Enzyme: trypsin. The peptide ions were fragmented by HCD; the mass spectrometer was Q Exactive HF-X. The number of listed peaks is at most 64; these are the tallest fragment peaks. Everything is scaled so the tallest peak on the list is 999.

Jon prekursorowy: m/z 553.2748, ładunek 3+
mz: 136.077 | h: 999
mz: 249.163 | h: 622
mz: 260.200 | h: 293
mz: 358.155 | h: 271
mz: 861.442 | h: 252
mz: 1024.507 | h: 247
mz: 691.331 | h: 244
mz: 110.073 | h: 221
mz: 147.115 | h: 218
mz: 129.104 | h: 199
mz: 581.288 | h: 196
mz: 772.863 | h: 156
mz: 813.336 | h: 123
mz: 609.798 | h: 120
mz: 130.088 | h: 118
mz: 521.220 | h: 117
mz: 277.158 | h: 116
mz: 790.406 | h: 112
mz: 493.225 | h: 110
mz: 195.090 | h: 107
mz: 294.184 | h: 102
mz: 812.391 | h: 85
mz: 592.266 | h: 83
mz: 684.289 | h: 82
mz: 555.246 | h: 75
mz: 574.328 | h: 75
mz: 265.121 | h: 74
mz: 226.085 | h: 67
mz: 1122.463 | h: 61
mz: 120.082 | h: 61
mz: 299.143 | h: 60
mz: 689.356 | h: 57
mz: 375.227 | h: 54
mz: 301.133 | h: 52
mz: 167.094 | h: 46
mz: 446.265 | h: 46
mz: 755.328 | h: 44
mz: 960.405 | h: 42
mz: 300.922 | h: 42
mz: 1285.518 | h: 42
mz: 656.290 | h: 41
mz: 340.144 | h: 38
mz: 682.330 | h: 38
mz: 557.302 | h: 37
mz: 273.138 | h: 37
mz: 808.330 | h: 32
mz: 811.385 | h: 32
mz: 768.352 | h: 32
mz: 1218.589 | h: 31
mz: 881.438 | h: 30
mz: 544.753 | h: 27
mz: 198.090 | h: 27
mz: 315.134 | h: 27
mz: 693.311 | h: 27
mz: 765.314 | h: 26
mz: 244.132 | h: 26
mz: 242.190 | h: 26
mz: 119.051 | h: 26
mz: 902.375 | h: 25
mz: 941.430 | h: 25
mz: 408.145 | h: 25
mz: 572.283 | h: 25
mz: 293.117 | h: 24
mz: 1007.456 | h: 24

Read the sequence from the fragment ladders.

For precursor m/z 553.2748 and charge 3+: neutral mass 1656.803 Da.

y ions read from the C-terminal end; the starting point is water plus a proton (19.018):
y1 147.115: +128.097 = K
y2 260.200: +113.085 = L/I
y3 375.227: +115.027 = D
y4 446.265: +71.038 = A
y5 574.328: +128.063 = Q
y6 689.356: +115.028 = D
y7 790.406: +101.050 = T
y8 861.442: +71.036 = A
y9 1024.507: +163.065 = Y
y11 1218.589: +194.082 = a mass that would fit G + H
What is left from the last y ion to MH+: 439.22 = a gap (residues unknown)

Reading, N- to C-terminus: [gap 439.22][gap 194.082]YATDQADLK (unresolved stretches are given as masses). Mass does not tell L from I, so L stands for either.

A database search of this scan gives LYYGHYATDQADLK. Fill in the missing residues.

439.22: LYY, 439.211 by calculation
194.082: GH, 194.080 by calculation
The whole peptide comes to 1656.778 Da, against 1656.803 measured.

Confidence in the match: confident
Annotation: 147.12: y_1, 260.20: y_2, 375.23: y_3, 446.27: y_4, 574.33: y_5, 689.36: y_6, 790.41: y_7, 861.44: y_8, 1024.51: y_9, 581.29: y_10^2, 1218.59: y_11, 609.80: y_11^2, 691.33: y_12^2, 772.86: y_13^2, 277.16: b_2, 129.10: y_1-18, 130.09: y_1-17, 242.19: y_2-18, 557.30: y_5-17, 572.28: y_10-18^2, 682.33: y_12-18^2, 249.16: a_2, 167.09: int GH-28, 195.09: int GH, 273.14: int HY-28, 301.13: int HY, 315.13: int DQA, 358.16: int YGH, 521.22: int YYGH, 110.07: Imm-H, 136.08: Imm-Y